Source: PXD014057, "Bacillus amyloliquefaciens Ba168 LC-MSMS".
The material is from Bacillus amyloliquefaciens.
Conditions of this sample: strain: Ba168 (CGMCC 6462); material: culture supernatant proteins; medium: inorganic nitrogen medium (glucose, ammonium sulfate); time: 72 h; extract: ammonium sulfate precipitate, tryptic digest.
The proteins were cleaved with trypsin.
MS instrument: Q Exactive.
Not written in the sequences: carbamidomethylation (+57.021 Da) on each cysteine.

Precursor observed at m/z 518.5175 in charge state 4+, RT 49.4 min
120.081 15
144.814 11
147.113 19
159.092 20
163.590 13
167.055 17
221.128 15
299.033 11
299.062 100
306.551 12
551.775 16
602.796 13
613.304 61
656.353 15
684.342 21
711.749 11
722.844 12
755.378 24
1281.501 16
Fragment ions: 147.113 (y1+ +K); 551.775 (y9++); 613.304 (b6+); 684.342 (b7+ +A); 755.378 (b8+ +A); 120.081 (F immonium); 159.092 (W immonium)
Assignment: RPTGSNAAITFSNHVNAWK (0.90)
Modified residues: none
Elemental formula: C91H139N29O27
Mass error: +0.7 ppm
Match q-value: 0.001
Order not shown by the fragments: R1-N6, I9-T10, F11-W18